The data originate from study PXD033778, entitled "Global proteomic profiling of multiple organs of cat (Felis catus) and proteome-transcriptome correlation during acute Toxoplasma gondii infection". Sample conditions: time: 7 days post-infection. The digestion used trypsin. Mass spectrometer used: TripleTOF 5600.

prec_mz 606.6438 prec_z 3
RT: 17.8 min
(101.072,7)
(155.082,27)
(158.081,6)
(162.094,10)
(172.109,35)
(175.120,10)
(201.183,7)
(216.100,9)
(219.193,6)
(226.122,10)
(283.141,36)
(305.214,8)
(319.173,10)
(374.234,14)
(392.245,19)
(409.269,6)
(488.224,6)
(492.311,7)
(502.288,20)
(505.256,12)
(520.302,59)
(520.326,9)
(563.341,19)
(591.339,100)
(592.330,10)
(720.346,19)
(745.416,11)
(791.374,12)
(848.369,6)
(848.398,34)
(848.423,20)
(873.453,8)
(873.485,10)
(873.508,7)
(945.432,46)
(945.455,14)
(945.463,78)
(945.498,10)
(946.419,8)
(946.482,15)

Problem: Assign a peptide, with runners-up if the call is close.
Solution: (itraq8)-SQAPGQPGASQWGSR (prob. 99%)

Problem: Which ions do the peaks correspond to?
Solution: [(175.120, "y1"), (319.173, "y3"), (505.256, "y4"), (720.346, "y6"), (791.374, "y7"), (848.398, "y8"), (945.455, "y9"), (392.245, "b1"), (520.302, "b2"), (591.339, "b3"), (745.416, "b5"), (873.485, "b6"), (488.224, "y4-NH3"), (502.288, "b2-H2O"), (492.311, "a2"), (563.341, "a3"), (155.082, "PG internal"), (216.100, "SQ internal"), (283.141, "PGQ internal"), (101.072, "Imm-Q"), (305.214, "intact tag")]

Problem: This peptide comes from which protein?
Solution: RRM domain-containing protein (DAZAP1, A0ABI8A1P6), residues 207 to 221.

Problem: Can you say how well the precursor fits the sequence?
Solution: Calculated m/z: 606.6447; error: -1.5 ppm.

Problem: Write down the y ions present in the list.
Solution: y1, y3, y4, y6, y7, y8 and y9.